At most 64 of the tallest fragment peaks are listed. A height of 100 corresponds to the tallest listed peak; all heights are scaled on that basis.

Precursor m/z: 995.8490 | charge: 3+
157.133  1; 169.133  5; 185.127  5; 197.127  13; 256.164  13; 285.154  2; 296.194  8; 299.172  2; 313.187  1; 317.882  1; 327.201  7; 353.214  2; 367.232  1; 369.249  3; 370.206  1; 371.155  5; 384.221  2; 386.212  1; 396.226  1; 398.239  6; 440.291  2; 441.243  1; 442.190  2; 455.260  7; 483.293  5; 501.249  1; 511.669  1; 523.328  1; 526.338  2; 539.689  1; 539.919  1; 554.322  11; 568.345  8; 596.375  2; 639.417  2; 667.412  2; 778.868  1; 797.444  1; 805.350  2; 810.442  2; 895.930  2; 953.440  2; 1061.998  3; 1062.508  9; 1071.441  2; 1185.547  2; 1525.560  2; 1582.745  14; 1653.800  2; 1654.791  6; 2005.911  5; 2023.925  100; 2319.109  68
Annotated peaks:
ion	m/z
a(2)	157.133
VP-28 internal	169.133
b(2)	185.127
VP internal	197.127
b(3)	256.164
VPV internal	296.194
AAGV internal	299.172
IAAG internal	313.187
AIAA internal	327.201
b(4)	369.249
PGTD internal	371.155
b(5)	440.291
PGTDA internal	442.190
b(7)	568.345
a(8)	639.417
b(8)	667.412
y(7)	805.350
y(20)^2	1061.998
y(9)	1071.441
y(14)	1582.745
y(15)	1653.800
y(19)-18	2005.911
y(19)	2023.925
y(22)	2319.109
Rank 1: AIAIAAGVPVVPGTDAPITSLHEAHEFSNT
Estimated confidence: 90%
Calculated monoisotopic mass: 2984.5244 Da; Precursor mass error: +0.3 ppm; Matched intensity: 78%; Cleavages seen: 12 of 29; Source protein: Pyruvate carboxylase, mitochondrial (PC, P11498); Location: 157-186; Organism: Homo sapiens; Observed mass: 2984.525 Da; Peptide ends: one end was not made by the enzyme; Order not shown by the fragments: A1-I2, A6-G7, P9-V10, P12-D15, P17-L21, H22-E23, A24-T30

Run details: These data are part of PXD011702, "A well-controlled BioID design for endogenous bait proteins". Origin (species): Homo sapiens. Sample conditions: strain: HCT116; material: cells; treatment: doxorubicin and biotin; dose: doxorubicin 1 µM; biotin 50 µM; time: 24 h; medium: McCoy's 5A with dialyzed FBS; extract: streptavidin enrichment of biotinylated proteins. The digesting enzyme was trypsin. Data acquired on Q Exactive. The software merged each recognised isotope cluster into one peak at charge 1.